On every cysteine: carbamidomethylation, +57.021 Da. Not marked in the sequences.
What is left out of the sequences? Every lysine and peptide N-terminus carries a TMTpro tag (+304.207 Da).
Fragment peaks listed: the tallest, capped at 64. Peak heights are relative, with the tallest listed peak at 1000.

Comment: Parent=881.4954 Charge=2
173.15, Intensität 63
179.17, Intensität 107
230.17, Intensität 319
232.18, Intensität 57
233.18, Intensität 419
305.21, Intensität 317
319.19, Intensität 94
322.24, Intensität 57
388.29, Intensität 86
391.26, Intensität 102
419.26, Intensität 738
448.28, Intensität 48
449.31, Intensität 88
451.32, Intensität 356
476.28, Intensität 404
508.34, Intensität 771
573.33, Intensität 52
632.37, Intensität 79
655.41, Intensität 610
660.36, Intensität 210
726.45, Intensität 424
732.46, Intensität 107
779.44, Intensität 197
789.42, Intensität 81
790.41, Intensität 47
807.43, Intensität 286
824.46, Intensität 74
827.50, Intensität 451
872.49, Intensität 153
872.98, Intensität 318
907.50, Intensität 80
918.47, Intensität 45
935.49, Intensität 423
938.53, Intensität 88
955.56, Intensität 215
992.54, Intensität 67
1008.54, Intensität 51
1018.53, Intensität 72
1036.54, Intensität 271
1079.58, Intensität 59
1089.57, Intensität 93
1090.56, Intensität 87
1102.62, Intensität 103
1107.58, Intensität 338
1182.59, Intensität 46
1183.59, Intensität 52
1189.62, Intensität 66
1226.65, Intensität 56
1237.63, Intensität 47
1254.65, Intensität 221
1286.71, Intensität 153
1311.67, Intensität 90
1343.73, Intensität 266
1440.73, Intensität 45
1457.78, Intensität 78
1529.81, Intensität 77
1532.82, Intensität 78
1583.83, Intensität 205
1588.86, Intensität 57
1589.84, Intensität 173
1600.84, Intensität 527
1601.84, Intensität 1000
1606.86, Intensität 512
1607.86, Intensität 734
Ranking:
1. NGPSFQTAFGK [99%]
Backbone bonds with an ion: 10 of 10
Neutral mass: 1760.976 Da
Matched peaks: y2 508.34; b1 419.26; y3 655.41; y5 827.50; y4 726.45; b6 935.49; b2 476.28; y1 451.32; b8 1107.58; p-NH3 2+ 872.98; cleaved tag 305.21; b5 807.43; b7 1036.54; y10 1343.73; b9 1254.65; y6 955.56; b4 660.36; a5 779.44; p-H2O 2+ 872.49; y9 1286.71; y7 1102.62; a1 391.26; b8-H2O 1089.57; b10 1311.67; y6-NH3 938.53; b8-NH3 1090.56; b5-H2O 789.42; a6 907.50; a4 632.37; b7-H2O 1018.53; a8 1079.58; a9 1226.65; b3 573.33; a7 1008.54; a2 448.28; b5-NH3 790.41; b9-NH3 1237.63; b6-NH3 918.47

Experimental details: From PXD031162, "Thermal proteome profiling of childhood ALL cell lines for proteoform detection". The sample was prepared from Homo sapiens. Sample conditions: material: cells; health: childhood B cell precursor acute lymphoblastic leukemia; extract: soluble protein after heat treatment; fraction: 57. Peptides were produced with trypsin as the protease. MS instrument: Q Exactive HF | fragmentation: HCD.